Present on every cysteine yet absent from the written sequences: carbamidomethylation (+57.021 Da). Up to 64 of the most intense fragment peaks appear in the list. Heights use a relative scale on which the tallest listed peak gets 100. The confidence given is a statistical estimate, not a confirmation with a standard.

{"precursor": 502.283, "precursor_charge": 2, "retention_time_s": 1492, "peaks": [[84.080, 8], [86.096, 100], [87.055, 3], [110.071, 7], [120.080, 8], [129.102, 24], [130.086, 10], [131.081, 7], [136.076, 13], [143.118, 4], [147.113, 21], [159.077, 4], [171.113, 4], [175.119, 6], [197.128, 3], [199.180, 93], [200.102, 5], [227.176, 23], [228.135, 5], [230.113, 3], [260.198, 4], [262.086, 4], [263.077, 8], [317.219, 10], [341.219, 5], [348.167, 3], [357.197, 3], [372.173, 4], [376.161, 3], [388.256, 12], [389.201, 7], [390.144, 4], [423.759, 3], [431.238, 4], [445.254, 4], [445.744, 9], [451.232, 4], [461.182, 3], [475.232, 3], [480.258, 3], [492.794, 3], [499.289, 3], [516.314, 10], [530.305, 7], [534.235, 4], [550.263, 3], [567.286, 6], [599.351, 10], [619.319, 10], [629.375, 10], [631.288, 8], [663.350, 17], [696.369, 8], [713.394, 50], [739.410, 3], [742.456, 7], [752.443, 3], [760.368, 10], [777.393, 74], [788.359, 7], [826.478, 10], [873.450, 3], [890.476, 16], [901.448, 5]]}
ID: LLNM[+15.9949]QAGLK
Reliability: very high
Mods: oxidation on M4; Chemical formula: C43H78N12O13S; Calculated mass: 1002.5532 Da; Backbone bonds with an ion: 8 of 8; Neutral mass: 1002.551 Da; Peptide ends: one end was not made by the enzyme; Residues whose order the peaks leave open: none
Peak annotations: 86.096: imm(L/I), 199.180: a2, 777.393: y7, 713.394: y7-CH4SO, 129.102: y1-H2O, 227.176: b2, 147.113: y1, 663.350: y6, 890.476: y8, 388.256: y4, 826.478: y8-CH4SO, 317.219: y3, 760.368: y7-NH3, 130.086: y1-NH3, 599.351: y6-CH4SO, 516.314: y5, 445.744: y8²⁺, 84.080: imm(K-NH3), 389.201: y7²⁺, 200.102: QA internal, 228.135: LN internal, 341.219: b3, 143.118: GL-CO internal, 262.086: NM[+15.9949] internal, 390.144: NM[+15.9949]Q internal, 171.113: GL internal, 260.198: y2, 499.289: y5-NH3, 87.055: imm(N), 873.450: y8-NH3, 461.182: NM[+15.9949]QA internal

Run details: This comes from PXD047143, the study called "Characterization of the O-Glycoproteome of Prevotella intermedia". In terms of species, the sample is from Prevotella intermedia ATCC 25611 = DSM 20706. Sample conditions: strain: ATCC 25611. Cleaved with trypsin. Instrument for these spectra: Orbitrap Fusion Lumos.